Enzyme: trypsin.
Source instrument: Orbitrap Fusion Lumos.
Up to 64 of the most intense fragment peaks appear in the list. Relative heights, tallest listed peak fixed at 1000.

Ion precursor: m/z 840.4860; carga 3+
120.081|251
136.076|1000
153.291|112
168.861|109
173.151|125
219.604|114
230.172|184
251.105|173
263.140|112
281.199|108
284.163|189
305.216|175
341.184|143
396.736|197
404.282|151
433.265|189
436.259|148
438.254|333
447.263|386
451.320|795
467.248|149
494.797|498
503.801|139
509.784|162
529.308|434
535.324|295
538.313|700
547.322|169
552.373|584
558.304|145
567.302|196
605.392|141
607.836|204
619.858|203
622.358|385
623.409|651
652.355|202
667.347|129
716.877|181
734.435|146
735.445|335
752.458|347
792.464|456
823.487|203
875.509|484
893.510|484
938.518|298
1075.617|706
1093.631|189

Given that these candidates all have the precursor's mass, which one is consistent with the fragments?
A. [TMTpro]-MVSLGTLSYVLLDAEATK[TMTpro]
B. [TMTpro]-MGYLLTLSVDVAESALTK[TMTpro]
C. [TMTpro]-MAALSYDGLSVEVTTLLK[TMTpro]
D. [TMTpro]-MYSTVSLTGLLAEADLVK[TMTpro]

A

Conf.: confident
Peak labels: 136.076 -> Y immonium, 251.105 -> internal SY, 263.140 -> internal YV, 305.216 -> intact tag, 436.259 -> b1, 451.320 -> y1, 535.324 -> b2, 552.373 -> y2, 605.392 -> y3-18, 622.358 -> b3, 623.409 -> y3, 734.435 -> y4-18, 735.445 -> b4, 752.458 -> y4, 792.464 -> b5, 823.487 -> y5, 875.509 -> b6-18, 893.510 -> b6, 938.518 -> y6, 1075.617 -> b8-18, 1093.631 -> b8